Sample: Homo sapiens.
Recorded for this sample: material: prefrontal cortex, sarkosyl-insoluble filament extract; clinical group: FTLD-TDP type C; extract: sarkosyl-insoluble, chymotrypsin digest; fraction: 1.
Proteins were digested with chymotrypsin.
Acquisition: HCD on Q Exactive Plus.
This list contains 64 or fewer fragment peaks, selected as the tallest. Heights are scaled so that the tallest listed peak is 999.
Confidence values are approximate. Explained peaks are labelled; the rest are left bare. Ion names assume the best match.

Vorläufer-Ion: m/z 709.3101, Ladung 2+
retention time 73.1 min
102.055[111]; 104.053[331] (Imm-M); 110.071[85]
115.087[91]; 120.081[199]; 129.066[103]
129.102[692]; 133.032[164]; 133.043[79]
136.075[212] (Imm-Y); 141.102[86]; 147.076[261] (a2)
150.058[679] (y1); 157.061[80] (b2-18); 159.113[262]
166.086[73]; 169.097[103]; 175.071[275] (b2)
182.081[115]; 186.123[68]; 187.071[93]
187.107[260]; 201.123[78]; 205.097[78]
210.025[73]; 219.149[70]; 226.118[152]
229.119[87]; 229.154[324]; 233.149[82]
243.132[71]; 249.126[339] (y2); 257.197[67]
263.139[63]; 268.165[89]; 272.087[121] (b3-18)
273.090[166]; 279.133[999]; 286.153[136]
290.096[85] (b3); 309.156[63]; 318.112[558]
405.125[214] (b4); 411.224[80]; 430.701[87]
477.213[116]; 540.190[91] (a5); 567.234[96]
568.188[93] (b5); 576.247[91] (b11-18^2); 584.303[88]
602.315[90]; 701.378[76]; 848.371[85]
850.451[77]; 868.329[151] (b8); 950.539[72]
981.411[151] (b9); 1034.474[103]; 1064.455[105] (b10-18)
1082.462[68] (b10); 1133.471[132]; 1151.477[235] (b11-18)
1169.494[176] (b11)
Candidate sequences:
#1 SSDDYGKDLTSVM: 99%
Modifications: none | Chemical formula: C58H92N14O25S | Theoretical neutral mass: 1416.6079 Da | Explained intensity: 35% | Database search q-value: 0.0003 | Measured neutral mass: 1416.606 Da | Residues the ladder does not order: G6-D8